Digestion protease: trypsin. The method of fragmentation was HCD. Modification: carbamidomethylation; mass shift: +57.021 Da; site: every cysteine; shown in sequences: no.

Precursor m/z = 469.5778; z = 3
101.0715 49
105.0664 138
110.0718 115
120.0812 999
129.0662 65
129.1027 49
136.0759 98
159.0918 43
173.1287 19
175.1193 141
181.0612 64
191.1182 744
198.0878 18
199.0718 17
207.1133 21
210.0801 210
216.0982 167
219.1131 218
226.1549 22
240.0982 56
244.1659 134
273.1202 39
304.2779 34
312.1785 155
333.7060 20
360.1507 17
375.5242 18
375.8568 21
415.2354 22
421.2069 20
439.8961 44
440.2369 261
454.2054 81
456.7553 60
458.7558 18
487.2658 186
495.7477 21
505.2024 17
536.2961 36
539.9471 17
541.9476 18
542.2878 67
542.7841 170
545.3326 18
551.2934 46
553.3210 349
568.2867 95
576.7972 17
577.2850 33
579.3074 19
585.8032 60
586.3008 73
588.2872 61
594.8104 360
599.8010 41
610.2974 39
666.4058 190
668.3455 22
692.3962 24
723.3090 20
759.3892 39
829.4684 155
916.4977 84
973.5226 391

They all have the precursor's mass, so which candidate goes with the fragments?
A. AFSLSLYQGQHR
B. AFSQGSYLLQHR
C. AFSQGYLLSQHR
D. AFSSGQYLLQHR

The answer is B.

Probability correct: 0.99
Assignments: Q immonium 101.07, H immonium 110.07, F immonium 120.08, Y immonium 136.08, y1 175.12, a2 191.12, internal SQ-H2O 198.09, internal SQ 216.10, b2 219.11, internal SQG 273.12, y2 312.18, y5++ 333.71, internal SQGS 360.15, y6++ 415.24, internal GSYL 421.21, y3 440.24, y7++ 458.76, y8++ 487.27, y4-NH3 536.30, y9-H2O++ 542.29, y9-NH3++ 542.78, y9++ 551.29, y4 553.32, y10-H2O++ 585.80, y10-NH3++ 586.30, y10++ 594.81, y5 666.41, y11++ 668.35, b7-H2O 723.31, y6 829.47, y7 916.50, y8 973.52